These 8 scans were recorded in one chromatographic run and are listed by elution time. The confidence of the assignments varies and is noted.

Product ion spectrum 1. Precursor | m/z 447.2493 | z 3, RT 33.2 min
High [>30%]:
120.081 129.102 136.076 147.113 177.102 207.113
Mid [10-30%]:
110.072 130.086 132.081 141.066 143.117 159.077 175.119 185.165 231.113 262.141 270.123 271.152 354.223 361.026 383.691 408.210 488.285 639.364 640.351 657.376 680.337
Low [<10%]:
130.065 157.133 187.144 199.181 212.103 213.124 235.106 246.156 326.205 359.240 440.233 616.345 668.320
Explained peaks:
110.072  imm. H
120.081  imm. F
129.102  y1-H2O
130.086  y1-NH3
147.113  y1
262.141  y2
271.152  b2
383.691  b6 2+
408.210  b3
440.233  b7 2+
Putative peptide: NRHPNFLVVDK as its M+1 isotope
Reliability: 99%

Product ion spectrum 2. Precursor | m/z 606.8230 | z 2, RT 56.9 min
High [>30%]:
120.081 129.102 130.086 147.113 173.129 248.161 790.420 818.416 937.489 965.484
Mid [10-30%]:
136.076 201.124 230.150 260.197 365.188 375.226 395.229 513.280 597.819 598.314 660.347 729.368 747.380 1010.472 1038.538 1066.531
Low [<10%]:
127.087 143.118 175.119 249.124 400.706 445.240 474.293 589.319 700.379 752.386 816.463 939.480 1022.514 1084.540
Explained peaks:
120.081  imm. F
129.102  y1-H2O
130.086  y1-NH3
147.113  y1
230.150  y2-H2O
248.161  y2
249.124  int. FT
365.188  b6-H2O 2+
395.229  y3
400.706  b7-H2O 2+
513.280  b4
597.819  prec-H2O 2+
598.314  prec-NH3 2+
660.347  b5
729.368  b6-H2O
747.380  b6
790.420  a7
818.416  b7
937.489  a8
965.484  b8
1038.538  a9
1066.531  b9
Putative peptide: RGE(cam)IFSAFTK
Reliability: 40%
Other candidates: (cam)-RGEIFSAFTK (20%)
Same sequence; the site is what is uncertain.

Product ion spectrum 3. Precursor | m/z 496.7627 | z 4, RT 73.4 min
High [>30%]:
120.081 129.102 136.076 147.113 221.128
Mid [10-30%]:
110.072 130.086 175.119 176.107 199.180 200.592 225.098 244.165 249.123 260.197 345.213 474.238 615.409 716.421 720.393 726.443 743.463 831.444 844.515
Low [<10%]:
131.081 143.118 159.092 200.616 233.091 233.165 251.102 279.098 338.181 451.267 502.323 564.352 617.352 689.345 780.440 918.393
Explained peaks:
110.072  imm. H
120.081  imm. F
129.102  y1-H2O
130.086  y1-NH3
147.113  y1
225.098  b2
338.181  b3
451.267  b4
474.238  y11 3+
564.352  b5
918.393  y7
Putative peptide: SHLLLFLNKGEDH(cam)FEK
Reliability: 15%
Other candidates: SHLLLFLNKGE(cam)DHFEK (5%); SHLLLFLNKGEDHFE(cam)K (5%); SHLLLFLNKGED(cam)HFEK (5%)
Same sequence; the site is what is uncertain.

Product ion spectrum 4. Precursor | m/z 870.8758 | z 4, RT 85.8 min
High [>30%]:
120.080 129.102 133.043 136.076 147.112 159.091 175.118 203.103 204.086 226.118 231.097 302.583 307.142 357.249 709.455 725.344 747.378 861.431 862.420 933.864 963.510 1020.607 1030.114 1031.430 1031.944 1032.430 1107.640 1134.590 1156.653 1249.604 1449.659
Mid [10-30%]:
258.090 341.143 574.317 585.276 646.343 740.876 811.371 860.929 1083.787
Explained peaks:
129.102  y1-H2O
133.043  imm. C(cam)
136.076  imm. Y
147.112  y1
203.103  a2
231.097  b2
307.142  y2
1030.114  y26 3+
1031.430  y17 2+
Putative peptide: TEC(cam)PC(cam)LVGHISYPVGTSYKEEDC(cam)SEC(cam)LC(cam)K as its M+2 isotope
Reliability: 60%

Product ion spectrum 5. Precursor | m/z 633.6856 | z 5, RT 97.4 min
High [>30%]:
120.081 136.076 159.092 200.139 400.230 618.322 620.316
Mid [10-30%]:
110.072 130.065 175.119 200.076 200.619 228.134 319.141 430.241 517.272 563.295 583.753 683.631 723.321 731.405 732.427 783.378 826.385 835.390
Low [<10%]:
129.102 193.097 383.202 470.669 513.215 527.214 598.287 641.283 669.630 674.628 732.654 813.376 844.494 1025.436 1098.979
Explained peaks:
110.072  imm. H
120.081  imm. F
136.076  imm. Y
159.092  imm. W
175.119  y1
200.619  y3 2+
319.141  b3
383.202  y3-NH3
400.230  y3
563.295  y4
620.316  y5
683.631  b17 3+
732.654  b18 3+
783.378  y6
Putative peptide: (carb)-AFGVHDQSHSFQFHHDQFWYGYPQR
Reliability: 40%

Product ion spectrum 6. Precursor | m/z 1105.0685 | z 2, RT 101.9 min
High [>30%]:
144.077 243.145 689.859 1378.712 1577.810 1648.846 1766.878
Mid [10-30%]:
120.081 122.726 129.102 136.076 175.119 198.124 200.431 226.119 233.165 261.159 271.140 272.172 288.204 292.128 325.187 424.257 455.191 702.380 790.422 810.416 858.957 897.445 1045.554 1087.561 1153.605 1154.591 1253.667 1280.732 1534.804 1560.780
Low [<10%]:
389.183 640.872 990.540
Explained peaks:
120.081  imm. F
136.076  imm. Y
175.119  y1
325.187  b4-H2O
424.257  b5-H2O
810.416  y6
897.445  y7
1154.591  y10
1253.667  y11
1766.878  y16
Putative peptide: LGATVPSNTNVGSISPYFVER as its M+1 isotope
Reliability: 90%

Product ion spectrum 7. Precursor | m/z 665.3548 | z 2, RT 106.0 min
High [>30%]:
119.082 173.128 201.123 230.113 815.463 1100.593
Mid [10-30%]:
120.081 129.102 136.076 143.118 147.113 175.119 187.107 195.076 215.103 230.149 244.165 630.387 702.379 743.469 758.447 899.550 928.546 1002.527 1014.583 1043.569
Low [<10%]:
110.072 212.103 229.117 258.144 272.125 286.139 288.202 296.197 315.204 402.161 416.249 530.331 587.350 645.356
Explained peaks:
175.119  y1
212.103  b2-H2O
230.113  b2
286.139  int. GDI
288.202  y2
402.161  b4
587.350  y4
702.379  y5
815.463  y6
928.546  y7
1043.569  y8
1100.593  y9
Putative peptide: TQGDILDE(cam)ILR
Reliability: 50%
Other candidates: TQGDILD(cam)EILR (25%)
Same sequence; the site is what is uncertain.

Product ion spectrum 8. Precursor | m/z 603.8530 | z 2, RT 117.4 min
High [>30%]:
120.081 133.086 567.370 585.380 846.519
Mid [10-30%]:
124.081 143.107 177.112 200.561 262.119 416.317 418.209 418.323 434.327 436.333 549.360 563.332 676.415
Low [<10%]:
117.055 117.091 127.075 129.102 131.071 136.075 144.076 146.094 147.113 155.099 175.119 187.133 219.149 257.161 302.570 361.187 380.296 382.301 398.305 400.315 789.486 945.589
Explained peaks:
120.081  imm. F
175.119  y1
262.119  b2
361.187  b3
418.209  b4
563.332  y4
676.415  y5
846.519  y7
945.589  y8
Putative peptide: (carb)-AFVGLIFLQR
Reliability: 85%

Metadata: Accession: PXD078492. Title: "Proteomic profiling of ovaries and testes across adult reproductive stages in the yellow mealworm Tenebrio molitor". Sample origin: Tenebrio molitor. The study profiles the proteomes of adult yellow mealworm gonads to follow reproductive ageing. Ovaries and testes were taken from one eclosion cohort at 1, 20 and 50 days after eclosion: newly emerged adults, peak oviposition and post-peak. Experimental condition: material: ovary; time: 1 days post-eclosion. Proteolysis: trypsin. Instrument: Q Exactive HF (fragmentation by HCD).